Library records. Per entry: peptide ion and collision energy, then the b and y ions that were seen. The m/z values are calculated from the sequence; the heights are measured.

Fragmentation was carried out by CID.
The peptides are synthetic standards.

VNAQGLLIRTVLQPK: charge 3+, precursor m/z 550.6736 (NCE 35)
214.119	6	b(2)
243.158	1	y(4)²⁺
244.166	1	y(2)
285.156	4	b(3)
343.216	1	y(6)²⁺
372.224	1	y(3)
413.214	2	b(4)
421.266	3	y(7)²⁺
470.236	1	b(5)
477.808	3	y(8)²⁺
483.298	1	b(9)²⁺
485.308	5	y(4)
534.350	9	y(9)²⁺
583.320	3	b(6)
583.356	3	b(11)²⁺
584.377	1	y(5)
590.892	3	y(10)²⁺
619.403	27	y(11)²⁺
639.898	1	b(12)²⁺
683.432	30	y(12)²⁺
685.424	1	y(6)
696.404	1	b(7)
703.928	1	b(13)²⁺
718.951	100	y(13)²⁺
752.454	1	b(14)²⁺
775.972	15	y(14)²⁺
809.488	1	b(8)
841.525	1	y(7)
954.609	1	y(8)
965.589	1	b(9)
1066.637	1	b(10)
1067.693	1	y(9)
1165.705	1	b(11)
1180.778	1	y(10)
1278.789	1	b(12)

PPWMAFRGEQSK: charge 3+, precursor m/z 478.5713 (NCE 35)
147.113	1	y(1)
181.605	1	y(3)²⁺
195.113	1	b(2)
234.145	1	y(2)
274.637	1	y(5)²⁺
362.203	2	y(3)
381.192	1	b(3)
426.222	1	y(7)²⁺
443.723	2	b(7)²⁺
461.741	5	y(8)²⁺
472.234	11	b(8)²⁺
491.246	1	y(4)
512.233	1	b(4)
527.261	12	y(9)²⁺
536.755	10	b(9)²⁺
548.267	2	y(5)
583.270	1	b(5)
600.785	5	b(10)²⁺
620.301	27	y(10)²⁺
644.301	12	b(11)²⁺
668.827	100	y(11)²⁺
704.369	1	y(6)
730.338	1	b(6)
851.437	1	y(7)
886.439	1	b(7)
922.474	1	y(8)
1053.515	1	y(9)
1072.503	1	b(9)

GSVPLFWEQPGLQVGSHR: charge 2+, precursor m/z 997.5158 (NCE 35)
312.178	1	y(2)
341.182	1	b(4)
399.210	1	y(3)
454.266	1	b(5)
456.231	8	y(4)
555.300	8	y(5)
601.334	2	b(6)
604.313	1	y(11)²⁺
683.358	10	y(6)
697.352	3	y(12)²⁺
770.886	8	y(13)²⁺
787.414	2	b(7)
796.442	3	y(7)
827.428	1	y(14)²⁺
853.464	5	y(8)
875.955	100	y(15)²⁺
910.460	1	b(17)²⁺
916.456	4	b(8)
925.489	7	y(16)²⁺
950.517	82	y(9)
969.005	1	y(17)²⁺
1044.515	6	b(9)
1078.575	24	y(10)
1141.568	1	b(10)
1198.589	1	b(11)
1207.618	24	y(11)
1311.673	2	b(12)
1393.697	23	y(12)
1439.732	2	b(13)
1538.800	2	b(14)
1540.766	6	y(13)
1595.822	1	b(15)
1653.850	1	y(14)
1682.854	1	b(16)
1750.902	3	y(15)
1819.913	2	b(17)
1849.971	1	y(16)

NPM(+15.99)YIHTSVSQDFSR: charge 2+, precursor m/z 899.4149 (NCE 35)
262.151	1	y(2)
359.138	5	b(3)
409.219	24	y(3)
437.200	3	b(7)²⁺
463.222	1	y(8)²⁺
522.202	15	b(4)
524.246	7	y(4)
530.250	1	b(9)²⁺
573.766	5	b(10)²⁺
582.276	6	y(10)²⁺
635.286	20	b(5)
637.795	2	b(11)²⁺
638.818	4	y(11)²⁺
652.305	8	y(5)
695.309	4	b(12)²⁺
720.349	15	y(12)²⁺
739.337	41	y(6)
768.843	1	b(13)²⁺
772.345	23	b(6)
793.867	74	y(13)²⁺
812.359	6	b(14)²⁺
838.405	22	y(7)
842.393	72	y(14)²⁺
873.392	18	b(7)
925.437	40	y(8)
960.424	15	b(8)
1026.485	66	y(9)
1059.493	11	b(9)
1146.525	9	b(10)
1163.544	100	y(10)
1274.583	3	b(11)
1276.628	32	y(11)
1389.610	20	b(12)
1439.691	36	y(12)
1536.679	3	b(13)
1586.727	2	y(13)
1623.711	3	b(14)

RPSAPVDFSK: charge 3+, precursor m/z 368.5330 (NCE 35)
147.113	14	y(1)
171.100	6	b(3)²⁺
191.110	1	y(3)²⁺
206.619	1	b(4)²⁺
234.145	2	y(2)
248.624	4	y(4)²⁺
254.161	15	b(2)
255.145	37	b(5)²⁺
298.158	1	y(5)²⁺
304.679	22	b(6)²⁺
341.193	9	b(3)
346.684	100	y(6)²⁺
362.193	30	b(7)²⁺
381.213	5	y(3)
382.203	3	y(7)²⁺
412.230	57	b(4)
425.719	11	y(8)²⁺
435.727	2	b(8)²⁺
474.245	6	y(9)²⁺
479.243	3	b(9)²⁺
496.240	41	y(4)
509.283	4	b(5)
595.309	8	y(5)
608.352	4	b(6)
692.361	9	y(6)
723.378	1	b(7)
763.398	1	y(7)

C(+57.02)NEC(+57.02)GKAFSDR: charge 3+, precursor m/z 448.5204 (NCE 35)
145.577	1	y(2)²⁺
175.119	24	y(1)
189.093	2	y(3)²⁺
262.627	15	y(4)²⁺
275.081	25	b(2)
290.146	8	y(2)
298.145	9	y(5)²⁺
362.193	8	y(6)²⁺
375.139	13	b(6)²⁺
377.178	81	y(3)
390.704	47	y(7)²⁺
404.123	18	b(3)
410.657	18	b(7)²⁺
470.719	82	y(8)²⁺
484.192	6	b(8)²⁺
524.246	68	y(4)
535.240	100	y(9)²⁺
564.154	38	b(4)
585.221	28	b(10)²⁺
592.262	48	y(10)²⁺
595.283	66	y(5)
621.176	10	b(5)
723.378	1	y(6)
749.271	10	b(6)
780.400	2	y(7)
820.308	3	b(7)
967.376	1	b(8)

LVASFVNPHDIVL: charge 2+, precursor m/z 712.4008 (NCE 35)
213.160	2	b(2)
231.170	3	y(2)
284.197	3	b(3)
344.254	1	y(3)
347.200	1	y(6)²⁺
371.229	4	b(4)
404.222	1	y(7)²⁺
453.756	1	y(8)²⁺
459.281	1	y(4)
483.264	1	b(9)²⁺
518.297	9	b(5)
527.290	4	y(9)²⁺
540.777	10	b(10)²⁺
570.806	3	y(10)²⁺
596.340	9	y(5)
597.319	57	b(11)²⁺
606.325	15	y(11)²⁺
617.366	17	b(6)
646.854	100	b(12)²⁺
655.859	10	y(12)²⁺
693.393	24	y(6)
731.409	6	b(7)
807.436	29	y(7)
828.461	2	b(8)
906.504	24	y(8)
965.520	2	b(9)
1053.573	9	y(9)
1080.547	7	b(10)
1140.605	9	y(10)
1193.631	22	b(11)
1211.642	13	y(11)
1292.700	3	b(12)
1310.710	1	y(12)

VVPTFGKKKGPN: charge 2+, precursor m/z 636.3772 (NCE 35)
199.144	1	b(2)
230.114	1	y(2)
287.135	1	y(3)
296.197	1	b(3)
336.214	1	y(6)²⁺
364.724	1	y(7)²⁺
397.245	1	b(4)
415.230	2	y(4)
429.266	1	b(8)²⁺
438.259	2	y(8)²⁺
488.782	1	y(9)²⁺
493.313	1	b(9)²⁺
521.824	1	b(10)²⁺
537.309	100	y(10)²⁺
543.325	2	y(5)
544.313	1	b(5)
570.350	1	b(11)²⁺
586.843	3	y(11)²⁺
601.334	1	b(6)
671.420	1	y(6)
728.441	2	y(7)
729.429	1	b(7)
857.524	1	b(8)
875.510	2	y(8)
976.557	1	y(9)
985.619	1	b(9)
1042.641	1	b(10)
1073.610	5	y(10)
1139.693	1	b(11)
1172.679	1	y(11)

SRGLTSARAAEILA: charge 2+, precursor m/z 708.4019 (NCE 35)
203.139	1	y(2)
244.140	8	b(2)
301.162	9	b(3)
316.223	3	y(3)
337.185	1	b(7)²⁺
372.224	1	y(7)²⁺
407.743	1	y(8)²⁺
414.246	2	b(4)
415.236	17	b(8)²⁺
445.266	5	y(4)
450.754	4	b(9)²⁺
451.259	3	y(9)²⁺
486.273	12	b(10)²⁺
515.294	5	b(5)
516.303	7	y(5)
550.794	81	b(11)²⁺
558.325	14	y(11)²⁺
587.340	6	y(6)
602.326	9	b(6)
607.336	37	b(12)²⁺
663.878	100	b(13)²⁺
673.363	51	b(7)
743.441	5	y(7)
814.478	6	y(8)
829.464	5	b(8)
900.501	4	b(9)
901.510	11	y(9)
971.538	5	b(10)
1002.558	13	y(10)
1100.581	2	b(11)
1115.642	21	y(11)
1172.663	40	y(12)
1213.665	2	b(12)
1326.749	1	b(13)